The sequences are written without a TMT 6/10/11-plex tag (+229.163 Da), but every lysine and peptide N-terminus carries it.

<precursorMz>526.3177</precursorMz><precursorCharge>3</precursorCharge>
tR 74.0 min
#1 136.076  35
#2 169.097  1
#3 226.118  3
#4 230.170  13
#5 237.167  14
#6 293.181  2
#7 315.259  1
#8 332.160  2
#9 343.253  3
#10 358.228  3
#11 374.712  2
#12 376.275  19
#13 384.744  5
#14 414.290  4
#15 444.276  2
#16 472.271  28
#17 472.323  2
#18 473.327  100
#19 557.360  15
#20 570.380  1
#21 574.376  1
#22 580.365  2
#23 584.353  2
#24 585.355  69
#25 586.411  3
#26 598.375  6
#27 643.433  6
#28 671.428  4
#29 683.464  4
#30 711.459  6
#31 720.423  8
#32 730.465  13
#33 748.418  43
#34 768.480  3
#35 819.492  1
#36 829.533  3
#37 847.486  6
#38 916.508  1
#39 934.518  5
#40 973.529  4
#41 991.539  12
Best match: GANLYVSGLPK
Match confidence: 99%
Formula: C67[13C]8H123N15[15N]2O19
Cleavages seen: 9 of 10
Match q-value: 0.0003
Precursor neutral mass: 1575.931 Da
Annotated peaks: 136.076: immonium Y, 230.170: tag ion, 237.167: y2 2+, 358.228: b2, 376.275: y1, 444.276: a3, 472.271: b3, 473.327: y2, 557.360: a4, 585.355: b4, 586.411: y3, 643.433: y4, 720.423: a5, 730.465: y5, 748.418: b5, 819.492: a6, 829.533: y6, 847.486: b6, 916.508: b7-H2O, 934.518: b7, 973.529: b8-H2O, 991.539: b8
Probable co-eluting peptide: IAPSLPPPTPK, 3+, precursor 526.00. Ions: 414.290: b2, 574.376: y3, 598.375: b4, 671.428: y4, 711.459: b5, 768.480: y5

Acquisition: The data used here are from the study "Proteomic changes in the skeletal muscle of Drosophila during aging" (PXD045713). Source organism: Drosophila melanogaster. Conditions of this sample: run type: fraction series; strain: w1118; material: thorax (skeletal muscle), male; mixed conditions: age 1 week and 8 weeks; fraction: 4. Cleaved with trypsin. Fragmentation: HCD; instrument: Orbitrap Fusion.